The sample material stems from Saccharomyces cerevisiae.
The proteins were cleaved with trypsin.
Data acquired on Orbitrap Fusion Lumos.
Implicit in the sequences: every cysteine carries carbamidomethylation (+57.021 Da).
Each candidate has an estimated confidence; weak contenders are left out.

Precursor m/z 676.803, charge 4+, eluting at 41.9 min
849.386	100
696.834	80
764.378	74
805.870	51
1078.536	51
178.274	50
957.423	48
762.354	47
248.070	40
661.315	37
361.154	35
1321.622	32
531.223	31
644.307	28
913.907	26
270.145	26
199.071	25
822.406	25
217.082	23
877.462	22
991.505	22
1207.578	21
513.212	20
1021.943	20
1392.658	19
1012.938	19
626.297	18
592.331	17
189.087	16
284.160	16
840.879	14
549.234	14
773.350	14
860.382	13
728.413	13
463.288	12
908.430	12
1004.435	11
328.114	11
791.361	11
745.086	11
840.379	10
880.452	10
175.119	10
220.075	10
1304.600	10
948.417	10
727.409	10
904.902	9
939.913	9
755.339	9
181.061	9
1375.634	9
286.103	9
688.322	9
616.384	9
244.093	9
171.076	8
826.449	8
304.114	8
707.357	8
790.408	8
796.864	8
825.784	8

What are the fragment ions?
{"463.288": "y4", "592.331": "y5", "707.357": "y6", "764.378": "y7", "877.462": "y8", "991.505": "y9", "1078.536": "y10", "1207.578": "y11", "1321.622": "y12", "661.315": "y12 2+", "1392.658": "y13", "696.834": "y13 2+", "762.354": "y14 2+", "805.870": "y15 2+", "849.386": "y16 2+", "913.907": "y17 2+", "957.423": "y18 2+", "1021.943": "y19 2+", "248.070": "b2", "361.154": "b3", "549.234": "b5", "791.361": "b7", "1304.600": "y12-NH3", "1375.634": "y13-NH3", "688.322": "y13-NH3 2+", "796.864": "y15-H2O 2+", "840.379": "y16-H2O 2+", "840.879": "y16-NH3 2+", "904.902": "y17-H2O 2+", "948.417": "y18-H2O 2+", "1012.938": "y19-H2O 2+", "531.223": "b5-H2O", "644.307": "b6-H2O", "773.350": "b7-H2O", "860.382": "b8-H2O", "220.075": "a2", "171.076": "internal ST-H2O", "189.087": "internal ST", "199.071": "internal ES-H2O", "217.082": "internal ES", "244.093": "internal NE", "286.103": "internal SES-H2O", "304.114": "internal SES"}

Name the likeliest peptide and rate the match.
SCLSTIESESSMANESNIGDESTKK
Estimated probability: 0.99
Other possibilities: none close